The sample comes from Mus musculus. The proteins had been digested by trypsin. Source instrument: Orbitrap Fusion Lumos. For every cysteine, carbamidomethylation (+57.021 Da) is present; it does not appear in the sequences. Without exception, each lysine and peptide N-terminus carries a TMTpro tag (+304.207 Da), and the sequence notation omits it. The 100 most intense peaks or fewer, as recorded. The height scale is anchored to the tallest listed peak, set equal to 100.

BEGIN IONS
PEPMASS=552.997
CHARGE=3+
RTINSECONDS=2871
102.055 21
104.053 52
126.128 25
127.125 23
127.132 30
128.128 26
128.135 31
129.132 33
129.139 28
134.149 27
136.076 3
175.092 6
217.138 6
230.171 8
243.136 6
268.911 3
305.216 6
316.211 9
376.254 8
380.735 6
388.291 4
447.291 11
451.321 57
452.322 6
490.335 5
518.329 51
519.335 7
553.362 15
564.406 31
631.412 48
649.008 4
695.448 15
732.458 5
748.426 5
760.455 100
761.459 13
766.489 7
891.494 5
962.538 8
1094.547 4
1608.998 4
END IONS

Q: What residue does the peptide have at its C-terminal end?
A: K, that is, lysine.

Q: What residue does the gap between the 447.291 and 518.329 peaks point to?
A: It works out to 71.038, which fits alanine (A) (residue mass 71.037).

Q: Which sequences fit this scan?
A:
- AAALEMAMIK (prob. 99%)

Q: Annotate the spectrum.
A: 760.46 is b5, 451.32 is y1, 104.05 is imm M, 518.33 is b3, 631.41 is b4, 129.13 is reporter ion, 564.41 is y2, 128.14 is reporter ion, 127.13 is reporter ion, 129.14 is reporter ion, 134.15 is reporter ion, 128.13 is reporter ion, 126.13 is reporter ion, 127.13 is reporter ion, 102.06 is imm E, 695.45 is y3, 761.46 is b5 M+1, 447.29 is b2, 962.54 is b7, 376.25 is b1, 766.49 is y4, 519.34 is b3 M+1, 243.14 is int LE, 452.32 is y1 M+1, 305.22 is intact tag, 891.49 is b6, 732.46 is a5, 490.34 is a3

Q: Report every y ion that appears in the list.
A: y1, y2, y3 and y4.

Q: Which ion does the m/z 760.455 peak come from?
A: m/z 760.455 corresponds to b5, i.e. the first 5 residues (AAALE), charge 1+.